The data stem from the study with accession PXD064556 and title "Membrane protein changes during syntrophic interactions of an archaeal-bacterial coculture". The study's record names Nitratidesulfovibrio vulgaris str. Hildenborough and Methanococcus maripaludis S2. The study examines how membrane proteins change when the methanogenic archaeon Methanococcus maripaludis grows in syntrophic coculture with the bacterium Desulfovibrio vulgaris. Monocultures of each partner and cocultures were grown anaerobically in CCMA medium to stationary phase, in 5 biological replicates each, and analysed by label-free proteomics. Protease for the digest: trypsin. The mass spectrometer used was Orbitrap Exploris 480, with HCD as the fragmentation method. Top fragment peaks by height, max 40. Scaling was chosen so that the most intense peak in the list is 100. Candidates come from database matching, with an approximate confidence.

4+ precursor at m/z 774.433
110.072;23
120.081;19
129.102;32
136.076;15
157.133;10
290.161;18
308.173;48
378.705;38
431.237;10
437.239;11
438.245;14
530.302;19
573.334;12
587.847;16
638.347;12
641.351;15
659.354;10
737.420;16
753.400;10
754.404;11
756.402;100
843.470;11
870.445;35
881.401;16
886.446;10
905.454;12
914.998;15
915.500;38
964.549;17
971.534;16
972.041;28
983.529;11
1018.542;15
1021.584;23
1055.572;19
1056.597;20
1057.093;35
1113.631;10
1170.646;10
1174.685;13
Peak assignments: 431.237 is y4+ | 308.173 is b3+ +GLH | 905.454 is b9+ | 1018.542 is b10+ +I | 843.470 is b16++ | 964.549 is b18++ +EL | 753.400 is y7-NH3+ | 290.161 is b3-H2O+ | 1113.631 is b11-H2O+ | 110.072 is imm H
ID: GLHPSGLQDILVNNVKELVALNPEIQGAR, probability 0.45; else GLHPSGLQDILVNNVKELVAINPEIQGAR, probability 0.15; else anything else, probability 0.40
Precursor neutral mass: 3093.703 Da